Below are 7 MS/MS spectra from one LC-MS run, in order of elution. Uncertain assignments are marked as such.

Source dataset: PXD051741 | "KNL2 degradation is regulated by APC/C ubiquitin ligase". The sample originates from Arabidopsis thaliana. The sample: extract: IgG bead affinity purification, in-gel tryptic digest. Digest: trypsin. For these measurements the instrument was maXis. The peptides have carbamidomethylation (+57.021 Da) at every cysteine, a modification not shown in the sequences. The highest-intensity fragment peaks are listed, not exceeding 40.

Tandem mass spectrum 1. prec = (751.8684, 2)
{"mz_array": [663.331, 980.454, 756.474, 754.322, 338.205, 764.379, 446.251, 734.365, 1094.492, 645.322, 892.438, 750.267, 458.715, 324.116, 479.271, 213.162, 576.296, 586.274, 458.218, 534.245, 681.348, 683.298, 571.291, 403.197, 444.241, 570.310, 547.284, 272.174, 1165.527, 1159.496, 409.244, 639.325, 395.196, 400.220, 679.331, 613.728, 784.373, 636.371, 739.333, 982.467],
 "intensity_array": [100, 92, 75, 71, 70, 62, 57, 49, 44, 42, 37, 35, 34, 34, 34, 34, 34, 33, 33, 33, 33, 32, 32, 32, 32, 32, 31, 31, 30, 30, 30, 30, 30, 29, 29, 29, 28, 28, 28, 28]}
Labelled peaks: 576.296 [y6] | 663.331 [y7 +S] | 764.379 [y8 +T] | 980.454 [y10 +DT] | 1094.492 [y11 +N] | 1165.527 [y12 +A] | 338.205 [b3 +(pyro)-QIL] | 409.244 [b4 +A] | 645.322 [y7-18]
Shortlist:
#1 (pyro)-QILANDTTSESGGVK	highly likely
Monoisotopic mass: 1501.7260 Da; Bond coverage: 6 of 14; Order taken from the database: Q1-L3, D6-T7, E10-K15

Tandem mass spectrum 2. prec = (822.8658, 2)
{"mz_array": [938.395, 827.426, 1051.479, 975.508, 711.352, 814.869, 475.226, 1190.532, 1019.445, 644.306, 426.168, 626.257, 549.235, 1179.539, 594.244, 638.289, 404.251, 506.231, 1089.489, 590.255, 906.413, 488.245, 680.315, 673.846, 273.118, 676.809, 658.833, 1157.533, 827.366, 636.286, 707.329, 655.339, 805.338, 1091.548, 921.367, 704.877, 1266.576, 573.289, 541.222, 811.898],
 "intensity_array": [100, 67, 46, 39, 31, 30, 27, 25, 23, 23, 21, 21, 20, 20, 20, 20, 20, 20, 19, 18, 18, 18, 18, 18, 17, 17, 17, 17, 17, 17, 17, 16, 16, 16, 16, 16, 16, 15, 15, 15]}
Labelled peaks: 475.226 [y4] | 590.255 [y5 +D] | 938.395 [y8 +NSF] | 1051.479 [y9 +L] | 1179.539 [y10 +Q] | 1266.576 [y11 +S] | 594.244 [b6] | 707.329 [b7 +L] | 921.367 [y8-17]
Shortlist:
#1 SGFSSQLNSFDNDAR	highly likely
Monoisotopic mass: 1643.7176 Da; Bond coverage: 6 of 14; Order taken from the database: S1-S4, N8-F10, N12-R15

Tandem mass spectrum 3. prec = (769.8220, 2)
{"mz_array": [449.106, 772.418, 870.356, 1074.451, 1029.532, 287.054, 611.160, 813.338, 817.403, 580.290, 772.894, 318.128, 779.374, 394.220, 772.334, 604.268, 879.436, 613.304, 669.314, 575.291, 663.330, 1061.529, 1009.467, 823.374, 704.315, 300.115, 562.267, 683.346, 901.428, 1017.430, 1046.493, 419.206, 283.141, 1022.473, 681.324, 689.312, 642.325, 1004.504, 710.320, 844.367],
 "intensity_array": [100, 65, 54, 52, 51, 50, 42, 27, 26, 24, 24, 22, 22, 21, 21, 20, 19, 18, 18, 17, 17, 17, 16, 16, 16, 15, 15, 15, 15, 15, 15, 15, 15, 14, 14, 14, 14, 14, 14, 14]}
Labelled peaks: 870.356 [y8] | 1017.430 [y9 +F] | 1074.451 [y10 +G] | 318.128 [b3 +SET] | 813.338 [b8] | 300.115 [b3-18]
Shortlist:
#1 SETFGFGSYGEDSR	highly likely
Monoisotopic mass: 1537.6321 Da; Bond coverage: 5 of 13; Order taken from the database: S1-T3, G7-S8, Y9-R14

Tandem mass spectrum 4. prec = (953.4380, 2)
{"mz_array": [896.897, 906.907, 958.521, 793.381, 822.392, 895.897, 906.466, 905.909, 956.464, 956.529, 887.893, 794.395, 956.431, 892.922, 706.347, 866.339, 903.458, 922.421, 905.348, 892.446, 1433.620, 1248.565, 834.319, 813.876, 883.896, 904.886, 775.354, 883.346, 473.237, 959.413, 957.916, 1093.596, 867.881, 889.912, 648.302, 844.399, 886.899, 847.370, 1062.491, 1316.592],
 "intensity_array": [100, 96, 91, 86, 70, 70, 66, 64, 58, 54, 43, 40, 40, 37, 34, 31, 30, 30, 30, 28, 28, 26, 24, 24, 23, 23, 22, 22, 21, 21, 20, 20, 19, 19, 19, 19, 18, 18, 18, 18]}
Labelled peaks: 1062.491 [y10] | 1248.565 [y12 +GE] | 1433.620 [y14 +GQ] | 822.392 [y16^2 +PI] | 473.237 [b4] | 844.399 [b8] | 813.876 [y16-17^2]
Shortlist:
#1 FDPIGQGEGGEVELESDK	about even

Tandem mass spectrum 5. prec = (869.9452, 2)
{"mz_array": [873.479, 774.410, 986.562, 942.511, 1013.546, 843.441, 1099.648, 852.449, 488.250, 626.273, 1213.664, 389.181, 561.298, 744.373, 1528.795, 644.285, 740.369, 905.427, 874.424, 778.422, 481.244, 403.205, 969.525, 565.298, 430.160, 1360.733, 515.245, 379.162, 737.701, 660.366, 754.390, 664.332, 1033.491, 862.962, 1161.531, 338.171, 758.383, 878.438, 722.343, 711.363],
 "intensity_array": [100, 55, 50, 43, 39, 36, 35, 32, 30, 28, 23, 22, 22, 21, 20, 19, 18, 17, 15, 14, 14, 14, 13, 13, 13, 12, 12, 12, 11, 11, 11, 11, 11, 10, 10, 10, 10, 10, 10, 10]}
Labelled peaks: 403.205 [y3 +NNR] | 744.373 [y6 +NQV] | 843.441 [y7 +V] | 942.511 [y8 +V] | 1013.546 [y9 +A] | 1213.664 [y11 +SL] | 1360.733 [y12 +F] | 379.162 [b3 +YSQ] | 878.438 [b8-18]
Shortlist:
#1 YSQFSLAVVNQVNNR	almost certain
Monoisotopic mass: 1737.8798 Da; Bond coverage: 7 of 14; Order taken from the database: Y1-Q3, S5-L6, N10-V12, N13-R15

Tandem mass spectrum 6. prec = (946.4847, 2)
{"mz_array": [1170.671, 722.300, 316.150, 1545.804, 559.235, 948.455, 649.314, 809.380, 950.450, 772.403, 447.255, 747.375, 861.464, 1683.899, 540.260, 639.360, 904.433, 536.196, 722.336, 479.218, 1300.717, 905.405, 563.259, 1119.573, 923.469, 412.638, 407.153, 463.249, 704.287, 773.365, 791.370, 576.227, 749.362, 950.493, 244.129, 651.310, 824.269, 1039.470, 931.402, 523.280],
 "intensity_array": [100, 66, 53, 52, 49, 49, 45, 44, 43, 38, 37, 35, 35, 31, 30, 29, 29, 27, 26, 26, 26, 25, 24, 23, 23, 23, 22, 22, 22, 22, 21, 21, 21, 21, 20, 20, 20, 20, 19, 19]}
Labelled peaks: 463.249 [y5] | 649.314 [y7 +GE] | 861.464 [y9 +LV] | 1170.671 [y12 +PVL] | 316.150 [b3 +SVE] | 479.218 [b4 +Y] | 722.300 [b6 +NE] | 576.227 [b5-17] | 704.287 [b6-18] | 407.153 [int(EYN)] | 536.196 [int(EYNE)]
Shortlist:
#1 SVEYNEPVLLVGETGTGK	highly likely
Monoisotopic mass: 1890.9575 Da; Bond coverage: 6 of 17; Order taken from the database: S1-E3, N5-E6, P7-L9, L10-V11, G12-E13, T14-K18

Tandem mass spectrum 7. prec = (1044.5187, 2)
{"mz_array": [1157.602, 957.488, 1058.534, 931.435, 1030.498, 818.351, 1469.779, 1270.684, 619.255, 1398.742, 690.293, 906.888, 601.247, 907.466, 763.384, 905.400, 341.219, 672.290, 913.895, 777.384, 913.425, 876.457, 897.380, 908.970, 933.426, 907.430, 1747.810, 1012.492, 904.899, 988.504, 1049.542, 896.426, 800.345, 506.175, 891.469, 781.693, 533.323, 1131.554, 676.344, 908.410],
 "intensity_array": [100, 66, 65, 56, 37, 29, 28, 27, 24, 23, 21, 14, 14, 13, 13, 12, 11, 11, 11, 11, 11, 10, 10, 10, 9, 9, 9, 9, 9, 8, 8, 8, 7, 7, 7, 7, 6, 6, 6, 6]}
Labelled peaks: 341.219 [y3 +PPK] | 957.488 [y9] | 1058.534 [y10 +T] | 1157.602 [y11 +V] | 1270.684 [y12 +I] | 1398.742 [y13 +Q] | 1469.779 [y14 +A] | 506.175 [b5] | 619.255 [b6 +L] | 690.293 [b7 +A] | 818.351 [b8 +Q] | 931.435 [b9 +I] | 1030.498 [b10 +V] | 1131.554 [b11 +T] | 1747.810 [b17] | 601.247 [b6-18] | 800.345 [b8-18] | 913.425 [b9-18] | 1012.492 [b10-18]
Shortlist:
#1 DDSSTLAQIVTPTTTTDPPK	highly likely
Monoisotopic mass: 2087.0270 Da; Bond coverage: 8 of 19; Order taken from the database: D1-T5, P12-D17, P18-K20